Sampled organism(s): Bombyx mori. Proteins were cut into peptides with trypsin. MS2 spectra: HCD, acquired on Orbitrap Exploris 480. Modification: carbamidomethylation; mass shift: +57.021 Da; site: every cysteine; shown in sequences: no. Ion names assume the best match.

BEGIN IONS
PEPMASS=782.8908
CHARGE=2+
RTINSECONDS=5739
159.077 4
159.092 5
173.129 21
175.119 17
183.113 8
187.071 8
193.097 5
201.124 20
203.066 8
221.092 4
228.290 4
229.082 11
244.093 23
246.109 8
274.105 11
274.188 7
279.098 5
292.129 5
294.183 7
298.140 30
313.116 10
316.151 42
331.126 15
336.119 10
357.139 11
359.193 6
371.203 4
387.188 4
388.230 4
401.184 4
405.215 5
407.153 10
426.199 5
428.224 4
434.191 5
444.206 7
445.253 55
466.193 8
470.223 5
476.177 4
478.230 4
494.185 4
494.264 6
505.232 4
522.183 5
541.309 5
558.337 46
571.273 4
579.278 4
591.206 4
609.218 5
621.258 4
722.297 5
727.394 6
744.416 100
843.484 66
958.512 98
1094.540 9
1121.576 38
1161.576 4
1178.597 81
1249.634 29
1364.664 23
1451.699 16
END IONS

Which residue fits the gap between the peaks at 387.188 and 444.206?
Delta = 57.018; match: glycine (G) (residue mass 57.021).

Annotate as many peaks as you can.
175.119 -> y1 | 274.188 -> y2 | 388.230 -> y3 | 445.253 -> y4 | 558.337 -> y5 | 744.416 -> y6 | 843.484 -> y7 | 958.512 -> y8 | 1121.576 -> y9 | 1178.597 -> y10 | 1249.634 -> y11 | 1364.664 -> y12 | 1451.699 -> y13 | 201.124 -> b2 | 316.151 -> b3 | 387.188 -> b4 | 444.206 -> b5 | 722.297 -> b7 | 371.203 -> y3-NH3 | 428.224 -> y4-NH3 | 541.309 -> y5-NH3 | 727.394 -> y6-NH3 | 1161.576 -> y10-NH3 | 183.113 -> b2-H2O | 298.140 -> b3-H2O | 426.199 -> b5-H2O | 173.129 -> a2 | 359.193 -> a4 | 159.077 -> internal-DA-CO | 187.071 -> internal-DA | 193.097 -> internal-GY-CO | 203.066 -> internal-SD | 221.092 -> internal-GY | 244.093 -> internal-DAG | 274.105 -> internal-SDA | 279.098 -> internal-YD | 292.129 -> internal-AGY | 331.126 -> internal-SDAG | 336.119 -> internal-GYD | 401.184 -> internal-DVW | 159.092 -> Imm-W

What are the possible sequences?
LSDAGYDVWLGNVR
ID confidence: 99%
Other contenders: none found

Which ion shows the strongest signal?
m/z 744.416 is y6: the last 6 residues (WLGNVR), charge 1+.

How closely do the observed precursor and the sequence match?
Theoretical m/z 782.8914; mass error -0.7 ppm.